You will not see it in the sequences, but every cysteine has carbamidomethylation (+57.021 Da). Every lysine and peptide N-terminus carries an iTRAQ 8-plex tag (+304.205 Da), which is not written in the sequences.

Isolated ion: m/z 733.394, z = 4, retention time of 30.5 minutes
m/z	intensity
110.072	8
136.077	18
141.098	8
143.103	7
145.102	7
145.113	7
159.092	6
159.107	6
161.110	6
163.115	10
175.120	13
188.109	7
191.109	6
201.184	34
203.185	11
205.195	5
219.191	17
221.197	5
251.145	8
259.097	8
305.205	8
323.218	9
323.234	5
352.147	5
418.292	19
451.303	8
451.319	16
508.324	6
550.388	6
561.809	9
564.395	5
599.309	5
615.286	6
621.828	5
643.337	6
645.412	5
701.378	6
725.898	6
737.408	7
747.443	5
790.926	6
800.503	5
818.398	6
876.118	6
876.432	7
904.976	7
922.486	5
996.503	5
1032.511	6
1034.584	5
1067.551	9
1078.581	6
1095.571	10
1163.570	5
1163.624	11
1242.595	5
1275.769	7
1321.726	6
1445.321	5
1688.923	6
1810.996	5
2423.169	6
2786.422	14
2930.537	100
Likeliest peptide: INDRYEFPLQLDLDRDDGK
Confidence: 90%
Also possible: none
Chemical formula: C115[13C]14H204N34[15N]2O41 | Theoretical neutral mass: 2929.5395 Da | Share of listed intensity explained: 34% | Cleavages seen: 7 of 18 | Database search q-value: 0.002 | Taxon: Arachis hypogaea
Interpreted peaks:
Imm-Y: 136.077
b1: 418.292
y1: 451.319
y7^2: 561.809
b7^2: 621.828
b10^2: 790.926
b12^2: 904.976
b6: 1095.571
y12: 1688.923
b17: 2423.169
parent: 2930.537

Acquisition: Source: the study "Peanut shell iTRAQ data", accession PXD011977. The sample originates from Arachis hypogaea. Sample conditions: run type: fraction series; material: shell; extract: high-pH reversed-phase peptide fraction; itraq channels: mixed treatment conditions. Enzyme: trypsin. Note that the instrument was TripleTOF 5600.